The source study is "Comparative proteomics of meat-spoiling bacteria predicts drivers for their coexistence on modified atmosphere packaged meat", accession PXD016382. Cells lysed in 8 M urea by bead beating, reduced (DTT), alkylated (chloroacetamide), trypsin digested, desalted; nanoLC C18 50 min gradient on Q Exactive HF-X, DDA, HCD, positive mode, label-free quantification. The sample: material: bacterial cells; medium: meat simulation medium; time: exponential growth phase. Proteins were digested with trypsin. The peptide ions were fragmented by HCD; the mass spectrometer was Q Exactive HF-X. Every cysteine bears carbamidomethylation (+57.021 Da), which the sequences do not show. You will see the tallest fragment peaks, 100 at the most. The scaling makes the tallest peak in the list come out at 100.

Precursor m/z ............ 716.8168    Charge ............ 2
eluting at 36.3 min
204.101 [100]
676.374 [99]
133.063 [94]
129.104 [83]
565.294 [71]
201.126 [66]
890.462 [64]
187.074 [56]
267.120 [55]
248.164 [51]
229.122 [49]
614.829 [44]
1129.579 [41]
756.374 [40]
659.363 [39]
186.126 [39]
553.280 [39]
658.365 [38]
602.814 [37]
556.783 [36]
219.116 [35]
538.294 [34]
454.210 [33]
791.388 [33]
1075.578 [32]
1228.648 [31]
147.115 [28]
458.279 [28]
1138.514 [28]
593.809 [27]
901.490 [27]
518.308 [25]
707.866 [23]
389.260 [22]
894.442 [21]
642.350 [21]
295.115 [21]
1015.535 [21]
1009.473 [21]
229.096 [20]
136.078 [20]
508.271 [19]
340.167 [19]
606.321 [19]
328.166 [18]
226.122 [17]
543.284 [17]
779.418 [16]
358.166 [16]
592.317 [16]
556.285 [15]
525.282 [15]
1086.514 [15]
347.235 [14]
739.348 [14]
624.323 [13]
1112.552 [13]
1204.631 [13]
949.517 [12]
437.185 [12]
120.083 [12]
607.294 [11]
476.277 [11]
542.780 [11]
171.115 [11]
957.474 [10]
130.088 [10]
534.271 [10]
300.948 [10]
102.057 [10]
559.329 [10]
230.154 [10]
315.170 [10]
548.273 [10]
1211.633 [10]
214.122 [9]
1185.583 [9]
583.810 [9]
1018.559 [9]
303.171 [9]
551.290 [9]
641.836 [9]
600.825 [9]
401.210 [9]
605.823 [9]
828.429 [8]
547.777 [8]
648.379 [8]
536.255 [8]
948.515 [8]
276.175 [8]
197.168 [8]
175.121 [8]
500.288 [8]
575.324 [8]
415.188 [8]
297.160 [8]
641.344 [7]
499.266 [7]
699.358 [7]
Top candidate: YMEDN[Deamidated]GYTPVSR 90%
Modified residues: deamidation on N5
Precursor error: +14.9 ppm
Bond coverage: 7 of 11
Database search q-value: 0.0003
Observed mass: 1431.619 Da
Peak labels:
102.057  imm(E)
136.078  imm(Y)
175.121  y1
267.120  a2
295.115  b2
458.279  y4
559.329  y5
779.418  y7
894.442  y8
1009.473  y9
1138.514  y10